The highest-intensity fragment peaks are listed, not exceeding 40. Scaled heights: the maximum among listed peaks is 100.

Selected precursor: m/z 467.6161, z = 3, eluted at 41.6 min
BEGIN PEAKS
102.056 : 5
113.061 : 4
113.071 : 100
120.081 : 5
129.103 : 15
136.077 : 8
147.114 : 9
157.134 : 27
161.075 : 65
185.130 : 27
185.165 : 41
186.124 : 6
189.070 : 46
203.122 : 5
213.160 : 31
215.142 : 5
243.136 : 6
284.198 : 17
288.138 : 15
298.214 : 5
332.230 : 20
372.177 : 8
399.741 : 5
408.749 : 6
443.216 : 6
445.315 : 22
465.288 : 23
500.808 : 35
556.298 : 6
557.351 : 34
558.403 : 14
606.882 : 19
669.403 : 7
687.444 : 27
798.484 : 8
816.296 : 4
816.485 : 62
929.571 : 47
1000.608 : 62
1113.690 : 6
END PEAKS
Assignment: GMVLALEEILGKK
Reliability: confident, 99%
Mods: none | Calculated mass: 1399.8109 Da | Precursor mass error: +11.1 ppm | Source protein: 2-hydroxyglutaryl-CoA dehydratase (Component A) related protein (MMP0608, Q6LZL6) | Measured neutral mass: 1399.826 Da
What each peak is:
- 147.114: y1
- 332.230: y3
- 445.315: y4
- 558.403: y5
- 687.444: y6
- 816.485: y7
- 408.749: y7++
- 929.571: y8
- 465.288: y8++
- 1000.608: y9
- 500.808: y9++
- 1113.690: y10
- 557.351: y10++
- 606.882: y11++
- 189.070: b2
- 288.138: b3
- 129.103: y1-H2O
- 798.484: y7-H2O
- 399.741: y7-H2O++
- 161.075: a2
- 157.134: internal-LA-CO
- 185.130: internal-LA
- 185.165: internal-VL-CO
- 186.124: internal-GK
- 213.160: internal-VL
- 215.142: internal-LE-CO
- 243.136: internal-LE
- 284.198: internal-VLA
- 298.214: internal-LAL
- 372.177: internal-LEE
- 443.216: internal-ALEE
- 102.056: immonium E

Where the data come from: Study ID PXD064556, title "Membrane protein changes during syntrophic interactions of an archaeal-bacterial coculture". Species in the dataset: Nitratidesulfovibrio vulgaris str. Hildenborough and Methanococcus maripaludis S2. Recorded for this sample: material: whole cells; medium: CCMA medium, anaerobic, 37 °C; time: stationary phase. Digestion enzyme: trypsin. Fragmentation: HCD; instrument: Orbitrap Exploris 480.